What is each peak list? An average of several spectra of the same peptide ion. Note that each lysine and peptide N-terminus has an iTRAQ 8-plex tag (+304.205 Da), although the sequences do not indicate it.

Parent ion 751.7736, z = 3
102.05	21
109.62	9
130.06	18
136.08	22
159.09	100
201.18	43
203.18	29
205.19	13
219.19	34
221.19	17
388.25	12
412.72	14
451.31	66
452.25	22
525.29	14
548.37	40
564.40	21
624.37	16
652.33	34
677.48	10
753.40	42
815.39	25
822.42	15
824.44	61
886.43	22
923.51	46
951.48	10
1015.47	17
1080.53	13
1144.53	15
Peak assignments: 451.31 -> y_1 +K, 548.37 -> y_2 +P, 525.29 -> b_2 +GY, 624.37 -> b_3 +V, 753.40 -> b_4 +E, 824.44 -> b_5 +A, 923.51 -> b_6 +V, 102.05 -> immonium E, 136.08 -> immonium Y
Potential peptides: {"GYVEAVLNSLAANVPK": "90%"}
Intensity explained: 40%
Bond coverage: 7 of 15
Stretches of unproven order: G1-Y2, L7-V14

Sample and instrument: Taxonomy: Arabidopsis thaliana. Peptide fragmentation: HCD.